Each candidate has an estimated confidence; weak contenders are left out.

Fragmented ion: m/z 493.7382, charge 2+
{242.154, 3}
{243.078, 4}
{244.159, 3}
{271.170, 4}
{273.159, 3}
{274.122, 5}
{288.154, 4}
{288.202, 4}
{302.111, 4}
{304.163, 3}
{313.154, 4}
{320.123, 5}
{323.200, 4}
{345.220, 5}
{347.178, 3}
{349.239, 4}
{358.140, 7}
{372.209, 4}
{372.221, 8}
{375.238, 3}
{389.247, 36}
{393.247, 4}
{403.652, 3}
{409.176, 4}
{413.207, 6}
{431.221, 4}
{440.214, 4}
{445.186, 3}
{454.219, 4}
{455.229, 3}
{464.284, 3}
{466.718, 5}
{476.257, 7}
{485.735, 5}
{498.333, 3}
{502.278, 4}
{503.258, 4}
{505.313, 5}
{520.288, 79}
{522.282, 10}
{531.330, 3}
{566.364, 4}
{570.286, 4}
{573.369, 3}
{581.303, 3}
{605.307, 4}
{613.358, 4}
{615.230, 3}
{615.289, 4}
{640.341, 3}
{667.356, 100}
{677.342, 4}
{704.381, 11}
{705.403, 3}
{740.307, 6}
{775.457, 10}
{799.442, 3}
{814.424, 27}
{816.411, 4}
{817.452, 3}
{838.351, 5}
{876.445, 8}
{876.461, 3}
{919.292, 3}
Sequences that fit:
  GDFFMTLR	firm, 99%
Molecular formula: C45H67N11O12S
Calculated mass: 985.4691 Da
Share of listed intensity explained: 53%
Bonds covered: 5 of 7
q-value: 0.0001
Source protein: Vacuolar protein sorting-associated protein 16 homolog (VPS16, Q9H269)
Neutral mass: 985.462 Da
Labelled peaks: 288.202 -> y2, 389.247 -> y3, 520.288 -> y4, 667.356 -> y5, 814.424 -> y6, 320.123 -> b3, 372.221 -> y3-NH3, 502.278 -> y4-H2O, 503.258 -> y4-NH3, 302.111 -> b3-H2O

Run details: This one is from Homo sapiens. Conditions of this sample: material: esophagogastric junction tissue. Protein digestion was performed with trypsin. Recorded on autoflex.